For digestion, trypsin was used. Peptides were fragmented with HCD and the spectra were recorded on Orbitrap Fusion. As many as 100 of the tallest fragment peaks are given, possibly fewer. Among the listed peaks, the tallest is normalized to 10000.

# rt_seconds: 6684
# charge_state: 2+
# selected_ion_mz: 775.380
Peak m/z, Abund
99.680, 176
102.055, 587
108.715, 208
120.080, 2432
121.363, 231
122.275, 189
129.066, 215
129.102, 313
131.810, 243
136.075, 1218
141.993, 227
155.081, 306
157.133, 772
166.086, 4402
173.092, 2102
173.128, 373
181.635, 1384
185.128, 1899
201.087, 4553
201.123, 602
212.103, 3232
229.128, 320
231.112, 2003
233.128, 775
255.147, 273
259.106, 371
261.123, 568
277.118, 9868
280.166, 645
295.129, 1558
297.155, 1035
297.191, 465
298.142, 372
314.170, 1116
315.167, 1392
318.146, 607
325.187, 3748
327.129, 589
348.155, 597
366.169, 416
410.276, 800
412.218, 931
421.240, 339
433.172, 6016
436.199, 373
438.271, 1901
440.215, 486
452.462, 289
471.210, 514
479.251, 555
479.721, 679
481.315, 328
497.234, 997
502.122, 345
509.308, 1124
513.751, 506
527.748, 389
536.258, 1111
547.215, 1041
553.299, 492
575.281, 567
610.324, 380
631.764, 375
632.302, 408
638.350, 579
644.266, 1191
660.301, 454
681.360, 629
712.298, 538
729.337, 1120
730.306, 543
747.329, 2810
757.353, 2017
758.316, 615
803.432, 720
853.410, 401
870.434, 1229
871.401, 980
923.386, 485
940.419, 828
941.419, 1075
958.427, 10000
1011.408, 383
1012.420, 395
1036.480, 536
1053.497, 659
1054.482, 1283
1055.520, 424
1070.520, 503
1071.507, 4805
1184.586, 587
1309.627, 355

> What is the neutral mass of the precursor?
The value is 1548.745 Da, the product of (m/z − 1.00728) and 2.

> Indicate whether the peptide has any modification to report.
The answer is no.

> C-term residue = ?
It is phenylalanine (F).

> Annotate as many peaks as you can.
166.086 y1, 295.129 y2, 366.169 y3, 479.251 y4, 803.432 y7, 201.123 b2, 315.167 b3, 412.218 b4, 575.281 b5, 632.302 b6, 747.329 b7, 958.427 b9, 1071.507 b10, 1184.586 b11, 277.118 y2-18, 348.155 y3-18, 297.155 b3-18, 298.142 b3-17, 730.306 b7-17, 940.419 b9-18, 1053.497 b10-18, 1054.482 b10-17, 173.128 a2, 157.133 int. LA-28, 173.092 int. AE-28, 185.128 int. LA, 201.087 int. AE, 212.103 int. NP, 233.128 int. PY-28, 261.123 int. PY, 314.170 int. LAE, 318.146 int. PYG, 325.187 int. PNI, 327.129 int. DPN, 433.172 int. PYGD, 438.271 int. PNIL, 440.215 int. DPNI, 509.308 int. PNILA, 638.350 int. PNILAE, 644.266 int. PYGDPN, 102.055 immonium E, 120.080 immonium F, 136.075 immonium Y

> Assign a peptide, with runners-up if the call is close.
ISNPYGDPNILAEF
How sure: 0.99

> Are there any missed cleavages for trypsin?
Missed sites: 0.